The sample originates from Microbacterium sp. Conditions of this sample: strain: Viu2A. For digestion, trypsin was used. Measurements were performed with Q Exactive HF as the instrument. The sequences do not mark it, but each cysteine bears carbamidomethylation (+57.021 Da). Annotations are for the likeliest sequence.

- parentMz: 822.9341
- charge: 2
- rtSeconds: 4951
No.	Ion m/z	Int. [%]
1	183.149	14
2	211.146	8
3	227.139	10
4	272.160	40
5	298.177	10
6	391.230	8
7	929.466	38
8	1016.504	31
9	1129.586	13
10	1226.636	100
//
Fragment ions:
| m/z | ion |
|---|---|
| 183.149 | internal-PL-CO |
| 211.146 | internal-PL |
| 272.160 | b3 |
| 298.177 | internal-PLS |
| 929.466 | y8 |
| 1016.504 | y9 |
| 1129.586 | y10 |
| 1226.636 | y11 |
Best hit: SAIFPLSPEQETVAR (0.90)
Elemental formula: C73H117N19O24; Calculated monoisotopic mass: 1643.8519 Da; Error: +1.1 ppm; Backbone bonds with an ion: 5 of 14; Order not fixed by the main ion series: S1-I3, P8-R15